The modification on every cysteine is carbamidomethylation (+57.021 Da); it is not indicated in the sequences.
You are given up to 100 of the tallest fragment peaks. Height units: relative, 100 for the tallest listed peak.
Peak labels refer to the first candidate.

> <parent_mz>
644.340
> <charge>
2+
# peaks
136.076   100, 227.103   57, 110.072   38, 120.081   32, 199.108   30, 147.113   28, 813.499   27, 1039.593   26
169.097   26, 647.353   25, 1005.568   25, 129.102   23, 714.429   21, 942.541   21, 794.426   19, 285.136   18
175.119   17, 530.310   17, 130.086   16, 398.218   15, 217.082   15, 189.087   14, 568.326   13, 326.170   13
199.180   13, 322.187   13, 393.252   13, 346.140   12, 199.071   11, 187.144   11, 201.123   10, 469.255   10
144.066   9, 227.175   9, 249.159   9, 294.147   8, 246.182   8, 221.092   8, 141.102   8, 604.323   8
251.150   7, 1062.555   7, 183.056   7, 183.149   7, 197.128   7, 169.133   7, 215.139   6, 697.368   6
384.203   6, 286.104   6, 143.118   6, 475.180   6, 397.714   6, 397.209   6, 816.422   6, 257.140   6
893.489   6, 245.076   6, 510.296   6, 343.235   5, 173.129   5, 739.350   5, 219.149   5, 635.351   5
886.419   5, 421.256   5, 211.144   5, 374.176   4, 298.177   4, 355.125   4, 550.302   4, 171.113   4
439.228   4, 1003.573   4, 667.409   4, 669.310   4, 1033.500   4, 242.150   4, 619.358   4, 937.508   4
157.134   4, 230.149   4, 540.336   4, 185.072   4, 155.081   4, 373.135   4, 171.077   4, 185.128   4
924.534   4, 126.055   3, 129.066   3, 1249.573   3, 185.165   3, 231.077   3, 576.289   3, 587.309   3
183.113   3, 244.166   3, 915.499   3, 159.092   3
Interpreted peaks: 147.11 (y_1); 246.18 (y_2); 393.25 (y_3); 530.31 (y_4); 714.43 (y_6); 813.50 (y_7); 942.54 (y_8); 1039.59 (y_9); 346.14 (b_3); 475.18 (b_4); 129.10 (y_1-H2O); 130.09 (y_1-NH3); 924.53 (y_8-H2O); 231.08 (b_2-H2O); 221.09 (a_2); 322.19 (int(ALH)); 326.17 (int(PEV)); 384.20 (int(HFV)); 397.21 (int(PEVA)); 398.22 (int(LHF)); 421.26 (int(VALH)); 469.26 (int(ALHF)); 510.30 (int(PEVAL)); 647.35 (int(PEVALH)); 110.07 (immonium H); 120.08 (immonium F); 136.08 (immonium Y)
Best candidate: [Formyl]-GYPEVALHFVK (confidence 0.85)
Elemental formula: C62H90N14O16; Theoretical neutral mass: 1286.6659 Da; Backbone bonds with an ion: 8 of 10; Order taken from the database: G1-Y2, A6-L7

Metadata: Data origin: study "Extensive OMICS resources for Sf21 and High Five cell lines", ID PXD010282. Organisms in this study: Spodoptera frugiperda and Trichoplusia ni. The sample: strain: Sf21; material: cells; extract: tryptic peptides, high pH reversed-phase prefractionated; method: MaxQuant Andromeda peak list, HCD FTMS. Cleaved with trypsin. The peak lists were processed by MaxQuant, which moves fragments of known charge to their 1+ m/z.